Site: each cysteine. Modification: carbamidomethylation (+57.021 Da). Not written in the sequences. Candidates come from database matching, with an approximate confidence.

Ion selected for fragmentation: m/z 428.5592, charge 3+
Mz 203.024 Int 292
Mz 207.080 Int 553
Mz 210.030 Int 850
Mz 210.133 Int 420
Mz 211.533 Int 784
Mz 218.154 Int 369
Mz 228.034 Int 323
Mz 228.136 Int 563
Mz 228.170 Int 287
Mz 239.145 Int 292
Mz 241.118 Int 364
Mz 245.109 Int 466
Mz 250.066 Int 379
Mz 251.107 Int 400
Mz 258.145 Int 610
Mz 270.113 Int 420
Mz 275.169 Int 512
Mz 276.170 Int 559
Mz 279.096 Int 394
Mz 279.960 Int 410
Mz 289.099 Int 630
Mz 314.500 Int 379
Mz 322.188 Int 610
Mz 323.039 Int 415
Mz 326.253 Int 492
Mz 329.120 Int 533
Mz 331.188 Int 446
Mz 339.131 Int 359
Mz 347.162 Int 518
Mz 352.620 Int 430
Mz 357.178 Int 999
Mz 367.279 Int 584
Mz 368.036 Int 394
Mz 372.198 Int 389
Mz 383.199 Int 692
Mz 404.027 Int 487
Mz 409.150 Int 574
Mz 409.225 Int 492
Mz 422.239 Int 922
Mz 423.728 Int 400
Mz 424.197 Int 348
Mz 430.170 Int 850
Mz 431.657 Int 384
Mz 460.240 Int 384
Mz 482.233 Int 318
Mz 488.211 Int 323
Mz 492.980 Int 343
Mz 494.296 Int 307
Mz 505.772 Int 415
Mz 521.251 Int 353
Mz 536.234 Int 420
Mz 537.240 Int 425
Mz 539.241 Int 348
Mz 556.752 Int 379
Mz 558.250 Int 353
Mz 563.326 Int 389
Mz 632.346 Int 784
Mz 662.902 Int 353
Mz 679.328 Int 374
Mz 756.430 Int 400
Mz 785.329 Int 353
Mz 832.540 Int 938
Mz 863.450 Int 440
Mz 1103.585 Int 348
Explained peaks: 258.145 [b3]; 275.169 [y2]; 422.239 [y3]; 423.728 [y7-NH3 2+]; 536.234 [b5]; 632.346 [y5-NH3]; 863.450 [y7]
Peptide: SGLYDVQVFQK (prob. 0.90)
PTMs: none; Formula: C59H90N14O18; Calculated mass: 1282.6558 Da; Matched intensity: 13%; Bonds covered: 5 of 10; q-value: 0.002; Precursor neutral mass: 1282.656 Da; Order not shown by the fragments: S1-L3, V6-V8, Q10-K11

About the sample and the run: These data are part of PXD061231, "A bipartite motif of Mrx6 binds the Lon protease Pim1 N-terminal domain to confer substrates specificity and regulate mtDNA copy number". Species sampled: Saccharomyces cerevisiae. Recorded for this sample: material: mitochondria. The protease used was trypsin. Recorded on impact II. Fragment m/z values are singly charged equivalents where a charge could be assigned, and as recorded otherwise.